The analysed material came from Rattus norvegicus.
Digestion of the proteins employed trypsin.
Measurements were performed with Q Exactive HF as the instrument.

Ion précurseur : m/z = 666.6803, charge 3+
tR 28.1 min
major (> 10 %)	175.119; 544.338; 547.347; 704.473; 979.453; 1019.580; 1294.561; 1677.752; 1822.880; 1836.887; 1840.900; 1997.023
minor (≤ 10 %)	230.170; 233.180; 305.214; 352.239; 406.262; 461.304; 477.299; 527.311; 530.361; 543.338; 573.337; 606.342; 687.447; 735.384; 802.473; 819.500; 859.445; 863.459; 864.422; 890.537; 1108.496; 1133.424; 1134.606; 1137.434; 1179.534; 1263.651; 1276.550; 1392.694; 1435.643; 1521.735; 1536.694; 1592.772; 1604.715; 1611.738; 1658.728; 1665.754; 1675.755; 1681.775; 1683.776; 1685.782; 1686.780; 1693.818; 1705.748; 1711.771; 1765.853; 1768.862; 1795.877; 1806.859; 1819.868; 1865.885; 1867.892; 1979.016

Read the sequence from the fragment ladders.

The uncharged mass of the precursor at m/z 666.6803 (3+) is 1997.019 Da.

y series, reading in from the C-terminus, initial value water plus a proton (19.018):
y1 175.119: +156.101 = R
y3 704.473: +529.354 = perhaps K(+304.21) + P (order unknown)
y4 819.500: +115.027 = D
y5 890.537: +71.037 = A
y6 1019.580: +129.043 = E
y7 1134.606: +115.026 = D
y8 1263.651: +129.045 = E
y9 1392.694: +129.043 = E
y10 1521.735: +129.041 = E
y11 1592.772: +71.037 = A
Step from the final y ion to the whole peptide (MH+): 405.25 = T with the terminal +304.21

The b series goes from the N-terminus, and its starting value is a proton (1.007):
b1 406.262: +405.255 = T with the terminal +304.21
b2 477.299: +71.037 = A
b3 606.342: +129.043 = E
b4 735.384: +129.042 = E
b5 864.422: +129.038 = E
b6 979.453: +115.031 = D
b7 1108.496: +129.043 = E
b8 1179.534: +71.038 = A
b9 1294.561: +115.027 = D
Final b -> MH+ less water: 685.45 = a gap that this step does not resolve

Putting the steps together: [TMTpro]-TAEEEDEAD[529.354]R. This is not a full sequence.

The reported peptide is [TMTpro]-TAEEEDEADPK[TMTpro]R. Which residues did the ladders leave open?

- PK[TMTpro]: calculated 529.355, observed 529.354
Whole peptide: calculated 1997.020 Da, measured 1997.019.

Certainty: 99%
Fragment ions:
* 175.119 = y1
* 704.473 = y3
* 819.500 = y4
* 890.537 = y5
* 1019.580 = y6
* 1134.606 = y7
* 1263.651 = y8
* 1392.694 = y9
* 1521.735 = y10
* 1592.772 = y11
* 406.262 = b1
* 477.299 = b2
* 606.342 = b3
* 735.384 = b4
* 864.422 = b5
* 979.453 = b6
* 1108.496 = b7
* 1179.534 = b8
* 1294.561 = b9
* 687.447 = y3-17
* 802.473 = y4-17
* 1276.550 = b9-18
* 305.214 = tag ion